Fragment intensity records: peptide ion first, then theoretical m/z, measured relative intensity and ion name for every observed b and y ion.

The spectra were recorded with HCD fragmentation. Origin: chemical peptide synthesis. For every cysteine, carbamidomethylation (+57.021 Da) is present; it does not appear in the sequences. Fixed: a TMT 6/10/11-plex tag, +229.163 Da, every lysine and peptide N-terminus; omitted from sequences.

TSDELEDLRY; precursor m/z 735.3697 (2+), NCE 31
182.081/1 y1,
331.218/4 b1,
338.182/2 y2,
418.250/2 b2,
451.266/92 y3,
533.277/19 b3,
566.293/5 y4,
644.833/12 b9(2+),
662.319/13 b4,
695.336/1 y5,
775.404/10 b5,
808.420/5 y6,
904.446/12 b6,
937.463/14 y7,
1019.473/100 b7,
1052.490/1 y8,
1132.557/4 b8,
1139.521/7 y9

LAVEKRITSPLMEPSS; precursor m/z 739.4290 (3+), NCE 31
193.082/14 y2,
290.135/100 y3,
343.254/4 b1,
414.291/1 b2,
419.177/5 y4,
578.384/1 b6(2+),
642.402/6 b4,
685.450/4 b8(2+),
728.966/6 b9(2+),
787.942/4 y12(2+),
834.035/18 b11(2+),
899.555/25 b12(2+),
937.516/1 y15(2+),
964.076/84 b13(2+)

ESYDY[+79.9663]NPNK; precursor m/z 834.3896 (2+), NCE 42
359.213/78 b1,
376.276/56 y1,
446.245/46 b2,
490.319/16 y2,
587.371/100 y3,
609.308/18 b3,
701.414/14 y4,
724.335/89 b4,
944.444/6 y5,
967.365/10 b5,
1059.471/3 y6,
1081.408/17 b6,
1292.503/3 b8

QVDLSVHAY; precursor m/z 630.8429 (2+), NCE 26
182.081/2 y1,
253.118/3 y2,
358.229/2 b1,
390.177/25 y3,
457.297/2 b2,
489.246/2 y4,
504.787/100 b7(2+),
540.306/71 b8(2+),
572.324/14 b3,
576.278/2 y5,
685.408/5 b4,
689.362/7 y6,
772.440/25 b5,
871.509/90 b6,
1008.568/3 b7

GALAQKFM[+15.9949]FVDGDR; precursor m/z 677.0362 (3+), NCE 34
120.081/3 F immonium,
175.119/58 y1,
287.192/3 b1,
347.167/100 y3,
358.229/10 b2,
471.313/10 b3,
514.337/19 b6(2+),
542.350/10 b4,
587.871/16 b7(2+),
661.389/10 b8(2+),
670.409/6 b5,
708.331/3 y6,
734.923/6 b9(2+),
784.457/3 b10(2+),
841.971/16 b11(2+),
927.995/10 b13(2+)

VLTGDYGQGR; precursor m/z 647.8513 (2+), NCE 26
175.119/7 y1,
232.140/2 y2,
329.239/27 b1,
417.220/2 y4,
442.323/12 b2,
543.370/6 b3,
580.284/100 y5,
600.392/2 b4,
695.311/2 y6,
715.419/98 b5,
752.332/7 y7,
853.380/14 y8,
878.482/8 b6,
935.504/5 b7,
966.464/27 y9,
1063.562/7 b8,
1120.584/5 b9

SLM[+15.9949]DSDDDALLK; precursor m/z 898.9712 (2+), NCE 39
317.202/49 b1,
376.276/100 y1,
430.286/28 b2,
489.360/42 y2,
577.322/3 b3,
602.444/19 y3,
673.481/52 y4,
692.349/7 b4,
788.508/18 y5,
894.408/3 b6,
903.535/17 y6,
1009.435/4 b7,
1018.562/8 y7,
1105.594/20 y8,
1124.462/5 b8,
1195.499/5 b9,
1220.621/9 y9,
1308.583/4 b10,
1421.667/2 b11

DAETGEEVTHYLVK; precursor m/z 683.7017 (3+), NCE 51
345.197/88 b1,
376.276/100 y1,
416.234/52 b2,
475.344/41 y2,
545.277/86 b3,
588.428/27 y3,
646.325/40 b4,
703.346/68 b5,
751.492/13 y4,
832.389/89 b6,
961.431/48 b7,
1060.500/5 b8

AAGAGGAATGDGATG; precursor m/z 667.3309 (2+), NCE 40
177.087/21 y2,
248.124/1 y3,
301.207/17 b1,
372.244/14 b2,
429.266/13 b3,
500.303/22 b4,
557.324/18 b5,
614.346/86 b6,
685.383/100 b7,
756.420/52 b8,
857.468/8 b9,
914.489/2 b10,
1029.516/9 b11,
1086.538/4 b12

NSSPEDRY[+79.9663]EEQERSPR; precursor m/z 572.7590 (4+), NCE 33
175.119/14 y1,
258.156/25 y4(2+),
272.172/11 y2,
322.677/11 y5(2+),
344.213/10 b1,
359.204/17 y3,
386.707/50 y6(2+),
431.245/26 b2,
451.228/42 y7(2+),
477.212/48 y10(3+),
508.254/5 b7(2+),
515.555/100 y11(3+),
518.277/78 b3,
590.920/5 y13(3+),
637.264/8 y9(2+),
648.941/4 y15(3+),
694.290/19 b9(2+),
705.306/7 b15(3+),
744.373/57 b5,
758.811/27 b10(2+),
822.841/6 b11(2+),
859.399/17 b6